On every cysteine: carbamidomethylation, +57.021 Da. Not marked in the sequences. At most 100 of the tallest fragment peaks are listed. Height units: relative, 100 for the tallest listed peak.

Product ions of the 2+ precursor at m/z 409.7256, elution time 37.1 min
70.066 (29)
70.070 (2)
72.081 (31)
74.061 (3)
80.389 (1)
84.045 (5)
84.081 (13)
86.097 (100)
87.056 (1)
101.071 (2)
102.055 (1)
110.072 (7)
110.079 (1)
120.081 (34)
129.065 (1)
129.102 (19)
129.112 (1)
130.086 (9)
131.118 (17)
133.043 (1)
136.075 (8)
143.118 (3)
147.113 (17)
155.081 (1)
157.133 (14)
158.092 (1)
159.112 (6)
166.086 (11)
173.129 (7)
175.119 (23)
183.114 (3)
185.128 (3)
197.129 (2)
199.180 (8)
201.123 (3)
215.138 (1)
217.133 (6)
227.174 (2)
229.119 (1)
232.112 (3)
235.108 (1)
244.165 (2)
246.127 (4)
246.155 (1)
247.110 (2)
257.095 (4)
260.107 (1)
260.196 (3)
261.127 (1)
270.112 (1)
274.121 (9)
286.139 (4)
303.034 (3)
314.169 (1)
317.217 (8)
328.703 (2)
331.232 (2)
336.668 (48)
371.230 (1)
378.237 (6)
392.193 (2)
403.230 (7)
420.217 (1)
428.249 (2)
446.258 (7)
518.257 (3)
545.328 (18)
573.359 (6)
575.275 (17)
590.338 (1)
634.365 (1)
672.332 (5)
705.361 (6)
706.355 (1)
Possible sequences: {"LCVEGLK": 0.95}
PTMs: only the fixed ones; Calculated monoisotopic mass: 817.4368 Da; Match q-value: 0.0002; Protein: L-2-hydroxyglutarate dehydrogenase, mitochondrial (100115746, A0A7M7QWV4); Species: Nasonia vitripennis; Precursor neutral mass: 817.437 Da; Residues whose order the peaks leave open: none
Labelled peaks: y1+ (147.113) | y2+ (260.196) | y3+ (317.217) | y4+ (446.258) | y5+ (545.328) | y6+ (705.361) | b2+ (274.121) | b6+ (672.332) | y1-H2O+ (129.102) | y1-NH3+ (130.086) | y4-H2O+ (428.249) | a2+ (246.127) | internal VEG (286.139) | immonium V (72.081) | immonium E-H2O (84.045) | immonium K-NH3 (84.081) | immonium L/I (86.097) | immonium E (102.055) | immonium C(cam) (133.043)

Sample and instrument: Sample origin: Nasonia vitripennis. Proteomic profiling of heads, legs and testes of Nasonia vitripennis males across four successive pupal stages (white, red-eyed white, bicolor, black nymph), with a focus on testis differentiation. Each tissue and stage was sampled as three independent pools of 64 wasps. Proteolysis was carried out with trypsin. The spectra were recorded on Q Exactive HF.